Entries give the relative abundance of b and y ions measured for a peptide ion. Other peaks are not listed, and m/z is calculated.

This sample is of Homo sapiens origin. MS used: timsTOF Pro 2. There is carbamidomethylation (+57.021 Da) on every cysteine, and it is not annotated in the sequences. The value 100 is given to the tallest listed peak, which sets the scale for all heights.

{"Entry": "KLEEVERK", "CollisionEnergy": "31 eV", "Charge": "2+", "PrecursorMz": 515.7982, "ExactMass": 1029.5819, "peak_list": {"789.410": [100, "y6"],"902.494": [70, "y7"],"660.367": [56, "y5"],"371.229": [44, "b3"],"531.325": [40, "y4"],"728.383": [40, "b6"],"599.340": [37, "b5"],"432.257": [35, "y3"],"500.271": [13, "b4"],"884.484": [9, "b7"]}}

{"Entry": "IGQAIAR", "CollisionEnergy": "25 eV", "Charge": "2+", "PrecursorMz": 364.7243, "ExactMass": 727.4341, "peak_list": {"615.357": [100, "y6"],"430.277": [79, "y4"],"359.240": [75, "y3"],"246.156": [70, "y2"],"370.208": [42, "b4"],"558.336": [30, "y5"]}}

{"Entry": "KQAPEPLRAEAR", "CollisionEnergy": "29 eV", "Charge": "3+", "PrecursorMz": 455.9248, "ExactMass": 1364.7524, "peak_list": {"519.788": [100, "y9^2"],"555.307": [94, "y10^2"],"619.336": [66, "y11^2"],"406.741": [48, "y7^2"],"246.156": [47, "y2"],"471.262": [45, "y8^2"],"554.293": [37, "b5"],"602.337": [27, "y5"],"446.236": [20, "y4"],"328.198": [19, "b3"],"375.199": [6, "y3"]}}

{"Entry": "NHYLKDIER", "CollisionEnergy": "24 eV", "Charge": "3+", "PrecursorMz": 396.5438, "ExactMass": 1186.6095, "peak_list": {"936.515": [100, "y7"],"252.109": [97, "b2"],"537.291": [94, "y8^2"],"417.246": [80, "y3"],"415.172": [77, "b3"],"532.273": [73, "y4"],"773.452": [73, "y6"],"387.229": [64, "y6^2"],"660.367": [29, "y5"],"528.257": [10, "b4"]}}

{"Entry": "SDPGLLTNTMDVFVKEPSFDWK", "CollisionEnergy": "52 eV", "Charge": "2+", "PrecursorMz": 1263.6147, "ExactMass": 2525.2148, "peak_list": {"333.192": [100, "y2"],"1496.742": [89, "y12"],"684.356": [60, "b7"],"470.225": [45, "b5"],"595.287": [43, "y4"],"1036.510": [41, "y8"],"583.309": [35, "b6"],"1282.647": [34, "y10"],"448.219": [29, "y3"],"1381.715": [29, "y11"],"779.372": [13, "y6"]}}

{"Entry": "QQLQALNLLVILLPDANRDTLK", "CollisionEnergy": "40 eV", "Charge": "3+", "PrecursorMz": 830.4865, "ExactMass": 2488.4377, "peak_list": {"817.453": [100, "y7"],"257.124": [63, "b2"],"1029.532": [62, "y9"],"1022.599": [49, "b9"],"684.896": [48, "y12^2"],"1467.853": [47, "y13"],"909.515": [44, "b8"],"1142.616": [37, "y10"],"361.245": [34, "y3"],"515.270": [28, "y9^2"],"628.354": [28, "y11^2"],"796.431": [24, "b7"],"961.078": [24, "y17^2"],"1580.937": [24, "y14"],"996.596": [23, "y18^2"],"904.536": [12, "y16^2"],"1115.631": [12, "b20^2"],"1117.168": [12, "y20^2"],"1255.700": [12, "y11"]}}

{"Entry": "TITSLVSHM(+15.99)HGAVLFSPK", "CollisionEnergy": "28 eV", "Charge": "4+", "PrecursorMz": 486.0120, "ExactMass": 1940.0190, "peak_list": {"478.272": [100, "y9^2"],"620.319": [57, "y11^2"],"551.789": [36, "y10^2"],"244.166": [34, "y2"],"478.266": [34, "y4"],"1123.556": [16, "b10"],"516.303": [14, "b5"]}}

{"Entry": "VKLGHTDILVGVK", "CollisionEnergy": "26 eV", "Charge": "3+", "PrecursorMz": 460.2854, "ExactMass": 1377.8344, "peak_list": {"376.208": [100, "b7^2"],"246.181": [78, "y2"],"519.801": [67, "y10^2"],"977.578": [62, "b9"],"640.390": [61, "y12^2"],"576.343": [46, "y11^2"],"491.290": [45, "y9^2"],"341.255": [43, "b3"],"844.514": [43, "y8"],"303.203": [39, "y3"],"567.338": [37, "b11^2"],"751.410": [34, "b7"],"1038.594": [28, "y10"],"515.355": [24, "y5"],"628.439": [13, "y6"],"743.466": [13, "y7"],"402.271": [12, "y4"]}}

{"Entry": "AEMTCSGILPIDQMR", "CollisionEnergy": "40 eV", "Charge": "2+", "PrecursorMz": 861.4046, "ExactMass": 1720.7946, "peak_list": {"759.382": [100, "y6"],"872.466": [71, "y7"],"593.206": [35, "b5"],"737.259": [35, "b7"],"1042.571": [27, "y9"],"434.218": [26, "y3"],"433.175": [25, "b4"],"1289.634": [25, "y11"],"1129.603": [24, "y10"],"662.329": [23, "y5"],"963.427": [22, "b9"],"332.127": [22, "b3"],"680.238": [19, "b6"],"850.343": [16, "b8"],"1390.682": [15, "y12"],"1521.722": [14, "y13"],"549.245": [6, "y4"],"985.550": [5, "y8"],"1173.564": [5, "b11"]}}

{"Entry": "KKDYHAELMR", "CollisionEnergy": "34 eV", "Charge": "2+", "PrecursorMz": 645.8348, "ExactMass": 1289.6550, "peak_list": {"548.286": [100, "y4"],"743.383": [53, "b6"],"1116.551": [46, "b9"],"1162.567": [44, "y9"],"919.445": [37, "y7"],"1034.472": [36, "y8"],"372.224": [35, "b3"],"619.323": [20, "y5"],"756.382": [10, "y6"]}}

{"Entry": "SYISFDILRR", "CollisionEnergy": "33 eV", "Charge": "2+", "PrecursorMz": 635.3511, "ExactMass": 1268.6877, "peak_list": {"451.219": [100, "b4"],"444.304": [83, "y3"],"251.103": [82, "b2"],"364.187": [78, "b3"],"906.516": [67, "y7"],"713.314": [59, "b6"],"672.415": [50, "y5"],"598.287": [29, "b5"],"557.388": [26, "y4"],"826.398": [15, "b7"],"1019.600": [14, "y8"],"1095.583": [13, "b9"]}}